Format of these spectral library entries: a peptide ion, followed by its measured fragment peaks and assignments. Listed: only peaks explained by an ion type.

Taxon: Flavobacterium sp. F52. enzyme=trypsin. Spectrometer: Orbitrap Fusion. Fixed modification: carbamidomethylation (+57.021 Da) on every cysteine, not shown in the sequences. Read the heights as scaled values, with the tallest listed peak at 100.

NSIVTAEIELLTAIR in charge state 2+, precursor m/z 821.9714
288.198 [12%] [y2] | 315.165 [100%] [b3] | 359.241 [30%] [y3] |
414.231 [29%] [b4] | 497.264 [9%] [b5-H2O] | 515.281 [33%] [b5] |
568.308 [14%] [b6-H2O] | 573.367 [32%] [y5] | 686.454 [31%] [y6] |
712.439 [7%] [y13-H2O++] | 715.352 [15%] [b7] | 755.942 [7%] [y14-H2O++] |
811.419 [7%] [b8-NH3] | 815.497 [70%] [y7] | 928.577 [27%] [y8] |
940.474 [12%] [b9-NH3] | 957.486 [9%] [b9] | 1057.622 [53%] [y9] |
1128.666 [52%] [y10] | 1183.642 [7%] [b11] | 1229.709 [57%] [y11]
Confidence: almost certain

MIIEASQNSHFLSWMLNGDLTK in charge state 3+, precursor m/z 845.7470
217.138 [20%] [a2] | 245.133 [16%] [b2] | 358.216 [35%] [b3] |
361.246 [12%] [y3] | 487.262 [9%] [b4] | 533.290 [8%] [y5] |
556.265 [6%] [b10++] | 558.287 [7%] [b5] | 630.315 [11%] [y6-NH3] |
647.332 [8%] [y6] | 760.423 [19%] [y7] | 764.381 [6%] [y20+++] |
773.394 [9%] [b7] | 814.389 [8%] [b14-NH3++] | 822.893 [5%] [b14++] |
823.389 [7%] [b14++ isotope] | 840.069 [9%] [prec-NH3+++] | 881.936 [6%] [y15++] |
937.439 [6%] [y16-NH3++] | 945.966 [6%] [y16++] | 989.472 [20%] [y17++] |
989.968 [43%] [y17++ isotope] | 1024.993 [40%] [y18++] | 1080.511 [11%] [y19-H2O++] |
1089.517 [43%] [y19++] | 1090.017 [73%] [y19++ isotope] | 1146.058 [38%] [y20++] |
1146.556 [100%] [y10-H2O] | 1164.572 [6%] [y10] | 1202.587 [8%] [y21++]
Confidence: almost certain